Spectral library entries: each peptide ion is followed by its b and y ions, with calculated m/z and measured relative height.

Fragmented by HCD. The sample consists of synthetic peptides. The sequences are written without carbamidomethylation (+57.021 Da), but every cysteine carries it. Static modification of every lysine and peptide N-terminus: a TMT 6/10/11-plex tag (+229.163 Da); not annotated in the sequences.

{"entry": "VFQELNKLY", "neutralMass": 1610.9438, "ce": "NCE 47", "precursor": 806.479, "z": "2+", "ms2": [[182.081, 1, "y1"], [295.165, 1, "y2"], [329.239, 100, "b1"], [476.307, 62, "b2"], [604.366, 63, "b3"], [652.423, 16, "y3"], [659.400, 2, "b7²⁺"], [733.408, 77, "b4"], [766.466, 14, "y4"], [846.492, 20, "b5"], [879.550, 8, "y5"], [960.535, 21, "b6"], [1008.593, 3, "y6"], [1283.720, 3, "y8"]]}

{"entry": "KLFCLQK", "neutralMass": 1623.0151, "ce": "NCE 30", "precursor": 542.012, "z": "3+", "ms2": [[252.671, 2, "y2²⁺"], [294.218, 31, "b1²⁺"], [350.760, 57, "b2²⁺"], [376.276, 42, "y1"], [389.228, 4, "y4²⁺"], [424.294, 86, "b3²⁺"], [462.762, 2, "y5²⁺"], [504.309, 100, "b4²⁺"], [560.851, 49, "b5²⁺"], [587.428, 10, "b1"], [617.418, 39, "y3"], [624.881, 38, "b6²⁺"], [700.512, 4, "b2"], [777.449, 48, "y4"], [847.581, 6, "b3"], [924.517, 24, "y5"], [1007.611, 4, "b4"], [1037.602, 13, "y6"], [1120.695, 5, "b5"], [1248.754, 3, "b6"]]}

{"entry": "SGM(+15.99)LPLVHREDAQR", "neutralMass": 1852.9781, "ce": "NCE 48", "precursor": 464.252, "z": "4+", "ms2": [[175.119, 18, "y1"], [303.178, 1, "y2"], [317.202, 12, "b1"], [374.224, 100, "b2"], [387.696, 1, "y6²⁺"], [456.226, 3, "y7²⁺"], [489.242, 3, "y4"], [505.760, 3, "y8²⁺"], [521.259, 20, "b3"], [562.302, 2, "y9²⁺"], [610.828, 3, "y10²⁺"], [618.284, 5, "y5"], [634.343, 2, "b4"]]}

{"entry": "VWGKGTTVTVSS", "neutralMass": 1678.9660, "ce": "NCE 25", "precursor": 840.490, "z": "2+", "ms2": [[193.082, 2, "y2"], [329.239, 12, "b1"], [393.198, 2, "y4"], [515.318, 4, "b2"], [572.339, 1, "b3"], [594.861, 9, "b7²⁺"], [644.395, 33, "b8²⁺"], [676.375, 2, "y11²⁺"], [694.919, 57, "b9²⁺"], [744.453, 100, "b10²⁺"], [787.969, 56, "b11²⁺"], [929.597, 2, "b4"], [1165.663, 3, "y10"], [1287.782, 2, "b8"], [1351.742, 5, "y11"], [1388.830, 1, "b9"]]}

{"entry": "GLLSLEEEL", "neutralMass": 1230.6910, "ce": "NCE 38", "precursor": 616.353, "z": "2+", "ms2": [[132.102, 29, "y1"], [261.145, 3, "y2"], [287.192, 6, "b1"], [400.276, 26, "b2"], [513.360, 43, "b3"], [600.392, 100, "b4"], [713.476, 56, "b5"], [842.518, 74, "b6"], [971.561, 37, "b7"], [1100.604, 5, "b8"]]}